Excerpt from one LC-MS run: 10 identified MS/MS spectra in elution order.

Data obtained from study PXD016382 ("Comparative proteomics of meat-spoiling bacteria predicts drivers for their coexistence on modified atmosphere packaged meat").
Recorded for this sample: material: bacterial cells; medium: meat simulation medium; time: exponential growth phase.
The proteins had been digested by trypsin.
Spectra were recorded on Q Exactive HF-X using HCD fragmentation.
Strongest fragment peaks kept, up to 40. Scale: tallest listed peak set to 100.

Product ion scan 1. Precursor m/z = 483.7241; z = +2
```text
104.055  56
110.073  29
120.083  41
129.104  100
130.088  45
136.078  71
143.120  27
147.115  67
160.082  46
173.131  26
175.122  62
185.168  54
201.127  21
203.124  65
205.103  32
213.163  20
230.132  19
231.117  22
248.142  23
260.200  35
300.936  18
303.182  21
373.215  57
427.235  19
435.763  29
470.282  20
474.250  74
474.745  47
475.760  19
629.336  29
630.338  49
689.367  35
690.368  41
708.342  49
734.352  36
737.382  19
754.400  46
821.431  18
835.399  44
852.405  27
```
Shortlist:
#1 MTEMTPEK - 99%
PTMs: none
Mass error: +14.3 ppm
Backbone bonds with an ion: 4 of 7
Observed mass: 965.434 Da
Ion assignments:
104.055 immonium M
129.104 y(1)-H2O
130.088 y(1)-NH3
147.115 y(1)
205.103 a(2)
373.215 y(3)
734.352 y(6)
835.399 y(7)

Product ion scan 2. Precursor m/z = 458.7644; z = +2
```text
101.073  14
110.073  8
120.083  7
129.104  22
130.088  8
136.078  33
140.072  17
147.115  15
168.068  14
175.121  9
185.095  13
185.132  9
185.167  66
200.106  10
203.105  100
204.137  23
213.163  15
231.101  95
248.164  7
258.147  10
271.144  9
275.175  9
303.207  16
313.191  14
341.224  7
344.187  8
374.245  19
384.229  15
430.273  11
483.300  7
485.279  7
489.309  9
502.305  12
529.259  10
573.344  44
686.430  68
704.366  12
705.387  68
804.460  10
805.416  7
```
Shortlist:
#1 TELAQAVGK - 99%
PTMs: none
Mass error: +12.8 ppm
Backbone bonds with an ion: 7 of 8
Observed mass: 915.514 Da
Ion assignments:
101.073 immonium Q
129.104 y(1)-H2O
130.088 y(1)-NH3
147.115 y(1)
185.132 int LA
200.106 int AQ
203.105 a(2)
204.137 y(2)
231.101 b(2)
271.144 int AQA
303.207 y(3)
313.191 int LAQ
344.187 b(3)
374.245 y(4)
384.229 int LAQA
485.279 y(5)-NH3
502.305 y(5)
573.344 y(6)
686.430 y(7)

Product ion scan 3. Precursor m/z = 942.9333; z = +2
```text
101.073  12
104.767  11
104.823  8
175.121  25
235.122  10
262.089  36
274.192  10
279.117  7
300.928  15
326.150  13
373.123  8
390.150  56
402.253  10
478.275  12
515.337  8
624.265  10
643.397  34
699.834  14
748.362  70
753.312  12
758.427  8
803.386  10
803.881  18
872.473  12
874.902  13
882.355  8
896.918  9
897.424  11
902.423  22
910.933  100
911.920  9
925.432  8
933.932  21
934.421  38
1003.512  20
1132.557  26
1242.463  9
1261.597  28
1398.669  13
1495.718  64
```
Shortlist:
#1 M[Oxidation]NQPHEEMNDQLQVR - 99%
PTMs: oxidation on M1
Mass error: +14.1 ppm
Backbone bonds with an ion: 13 of 14
Observed mass: 1883.852 Da
Ion assignments:
101.073 immonium Q
175.121 y(1)
235.122 int PH
262.089 b(2)
274.192 y(2)
326.150 b(3)-CH4SO
373.123 b(3)-NH3
390.150 b(3)
402.253 y(3)
515.337 y(4)
624.265 b(5)
643.397 y(5)
699.834 y(11)++
748.362 y(12)++
753.312 b(6)
758.427 y(6)
803.386 y(13)-H2O++
803.881 y(13)-NH3++
872.473 y(7)
882.355 b(7)
910.933 precursor-CH4SO++
933.932 precursor-H2O++
934.421 precursor-NH3++
1003.512 y(8)
1132.557 y(9)
1242.463 b(10)
1261.597 y(10)
1398.669 y(11)
1495.718 y(12)

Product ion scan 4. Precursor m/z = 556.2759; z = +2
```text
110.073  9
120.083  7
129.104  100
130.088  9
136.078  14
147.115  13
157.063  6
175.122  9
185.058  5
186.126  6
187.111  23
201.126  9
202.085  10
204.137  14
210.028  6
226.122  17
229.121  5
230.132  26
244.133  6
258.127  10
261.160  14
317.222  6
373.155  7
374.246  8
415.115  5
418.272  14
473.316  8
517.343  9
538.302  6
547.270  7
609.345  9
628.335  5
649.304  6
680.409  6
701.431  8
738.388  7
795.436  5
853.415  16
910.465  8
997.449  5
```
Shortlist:
#1 SNDDYVTLGK - 99%
PTMs: none
Mass error: +16.1 ppm
Backbone bonds with an ion: 8 of 9
Observed mass: 1110.537 Da
Ion assignments:
129.104 y(1)-H2O
130.088 y(1)-NH3
136.078 immonium Y
147.115 y(1)
185.058 b(2)-NH3
186.126 y(2)-H2O
187.111 y(2)-NH3
202.085 b(2)
204.137 y(2)
317.222 y(3)
415.115 b(4)-NH3
418.272 y(4)
517.343 y(5)
547.270 precursor-H2O++
680.409 y(6)
795.436 y(7)
910.465 y(8)

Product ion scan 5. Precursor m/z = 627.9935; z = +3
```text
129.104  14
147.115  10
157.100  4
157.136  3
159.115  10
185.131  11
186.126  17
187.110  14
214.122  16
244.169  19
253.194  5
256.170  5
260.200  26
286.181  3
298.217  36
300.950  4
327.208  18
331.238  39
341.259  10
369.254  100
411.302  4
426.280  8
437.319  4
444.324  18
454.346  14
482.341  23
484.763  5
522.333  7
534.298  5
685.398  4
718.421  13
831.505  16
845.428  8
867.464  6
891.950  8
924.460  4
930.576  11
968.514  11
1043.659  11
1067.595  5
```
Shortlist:
#1 VGLEEHTTGIC[Carbamidomethyl]DVQVPK - 90%
PTMs: carbamidomethylation on C11
Mass error: +15.1 ppm
Backbone bonds with an ion: 7 of 16
Observed mass: 1880.959 Da
Ion assignments:
129.104 a(2)
147.115 y(1)
157.100 b(2)
244.169 y(2)
685.398 y(6)
845.428 y(7)
891.950 y(16)++
924.460 b(9)
Likely also present: NVLVIGADKLSK [z=2] - b(2) 214.122, b(3) 327.208, b(4) 426.280, y(7) 718.421, y(8) 831.505, y(9) 930.576, y(10) 1043.659

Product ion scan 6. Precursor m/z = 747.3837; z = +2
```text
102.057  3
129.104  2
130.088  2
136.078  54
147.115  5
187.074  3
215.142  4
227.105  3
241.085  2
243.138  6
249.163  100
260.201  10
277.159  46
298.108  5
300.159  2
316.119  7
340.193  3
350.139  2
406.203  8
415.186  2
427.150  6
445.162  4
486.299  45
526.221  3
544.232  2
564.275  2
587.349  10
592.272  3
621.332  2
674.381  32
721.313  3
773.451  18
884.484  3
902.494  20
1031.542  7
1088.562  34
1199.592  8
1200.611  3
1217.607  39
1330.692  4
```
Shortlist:
#1 YLEGEEVSTPELK - 99%
PTMs: none
Mass error: +15.5 ppm
Backbone bonds with an ion: 11 of 12
Observed mass: 1492.753 Da
Ion assignments:
102.057 immonium E
129.104 y(1)-H2O
130.088 y(1)-NH3
136.078 immonium Y
147.115 y(1)
187.074 int EG
215.142 int LE-CO
227.105 int PE
243.138 int LE
249.163 a(2)
260.201 y(2)
277.159 b(2)
298.108 int EGE-H2O
300.159 int LEG
316.119 int EGE
340.193 int PEL
406.203 b(3)
415.186 int GEEV
445.162 int EGEE
486.299 y(4)
564.275 a(5)
587.349 y(5)
592.272 b(5)
674.381 y(6)
721.313 b(6)
773.451 y(7)
884.484 y(8)-H2O
902.494 y(8)
1031.542 y(9)
1088.562 y(10)
1199.592 y(11)-H2O
1217.607 y(11)
1330.692 y(12)

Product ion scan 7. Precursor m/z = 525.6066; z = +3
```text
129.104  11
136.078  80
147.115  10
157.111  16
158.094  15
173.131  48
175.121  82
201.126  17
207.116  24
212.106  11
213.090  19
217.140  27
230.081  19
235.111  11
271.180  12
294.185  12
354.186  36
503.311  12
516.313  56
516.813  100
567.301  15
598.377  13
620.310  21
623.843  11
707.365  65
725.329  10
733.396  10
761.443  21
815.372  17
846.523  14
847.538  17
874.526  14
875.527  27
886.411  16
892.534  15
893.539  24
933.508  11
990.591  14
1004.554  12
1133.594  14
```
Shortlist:
#1 HEIFESVINTTER - 90%
PTMs: none
Mass error: +15.4 ppm
Backbone bonds with an ion: 3 of 12
Observed mass: 1573.798 Da
Ion assignments:
158.094 y(1)-NH3
175.121 y(1)
620.310 y(5)
725.329 b(6)-H2O
733.396 y(6)

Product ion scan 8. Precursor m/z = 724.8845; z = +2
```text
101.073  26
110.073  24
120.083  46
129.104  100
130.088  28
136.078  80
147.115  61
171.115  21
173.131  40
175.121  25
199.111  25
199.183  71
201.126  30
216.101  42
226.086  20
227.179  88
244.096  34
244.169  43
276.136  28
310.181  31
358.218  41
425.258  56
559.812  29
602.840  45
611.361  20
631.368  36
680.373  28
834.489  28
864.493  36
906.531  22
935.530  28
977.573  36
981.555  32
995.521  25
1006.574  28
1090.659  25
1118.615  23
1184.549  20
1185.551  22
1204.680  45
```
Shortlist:
#1 AMQHFFALENLK - 90%
PTMs: none
Mass error: +18.1 ppm
Backbone bonds with an ion: 3 of 11
Observed mass: 1447.754 Da
Ion assignments:
110.073 immonium H
120.083 immonium F
130.088 y(1)-NH3
147.115 y(1)
559.812 y(9)++
981.555 y(8)
1118.615 y(9)

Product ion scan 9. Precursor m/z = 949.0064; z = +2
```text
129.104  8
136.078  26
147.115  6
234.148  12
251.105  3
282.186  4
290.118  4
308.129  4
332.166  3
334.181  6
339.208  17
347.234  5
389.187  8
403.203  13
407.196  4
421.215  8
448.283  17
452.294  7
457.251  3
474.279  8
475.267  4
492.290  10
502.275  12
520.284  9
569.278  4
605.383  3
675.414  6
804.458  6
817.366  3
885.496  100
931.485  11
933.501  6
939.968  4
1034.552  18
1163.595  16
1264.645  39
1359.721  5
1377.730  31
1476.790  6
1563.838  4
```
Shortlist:
#1 LGYSVLTETEENITLSK - 99%
PTMs: none
Mass error: +13.4 ppm
Backbone bonds with an ion: 13 of 16
Observed mass: 1895.998 Da
Ion assignments:
129.104 y(1)-H2O
136.078 immonium Y
147.115 y(1)
234.148 y(2)
251.105 int YS
290.118 int GYS-H2O
308.129 int GYS
334.181 b(3)
347.234 y(3)
403.203 b(4)-H2O
407.196 int GYSV
421.215 b(4)
448.283 y(4)
492.290 a(5)
502.275 b(5)-H2O
520.284 b(5)
675.414 y(6)
804.458 y(7)
933.501 y(8)
1034.552 y(9)
1163.595 y(10)
1264.645 y(11)
1359.721 y(12)-H2O
1377.730 y(12)
1476.790 y(13)
1563.838 y(14)

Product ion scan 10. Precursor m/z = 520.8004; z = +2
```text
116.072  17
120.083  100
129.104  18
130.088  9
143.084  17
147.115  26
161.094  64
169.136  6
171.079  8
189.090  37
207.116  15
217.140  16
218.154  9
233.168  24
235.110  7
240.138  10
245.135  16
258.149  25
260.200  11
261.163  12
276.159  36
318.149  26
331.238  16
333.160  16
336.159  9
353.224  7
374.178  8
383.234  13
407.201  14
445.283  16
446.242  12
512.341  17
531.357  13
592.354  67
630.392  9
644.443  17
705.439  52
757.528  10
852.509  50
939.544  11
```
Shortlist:
#1 TSFLFNALK - 99%
PTMs: none
Mass error: +15.4 ppm
Backbone bonds with an ion: 8 of 8
Observed mass: 1039.586 Da
Ion assignments:
120.083 immonium F
129.104 y(1)-H2O
130.088 y(1)-NH3
147.115 y(1)
161.094 a(2)
171.079 b(2)-H2O
189.090 b(2)
207.116 int SF-CO
233.168 int FL-CO
235.110 int SF
260.200 y(2)
261.163 int FL
318.149 b(3)-H2O
331.238 y(3)
333.160 int FNA
336.159 b(3)
353.224 y(6)++
445.283 y(4)
592.354 y(5)
705.439 y(6)
852.509 y(7)
939.544 y(8)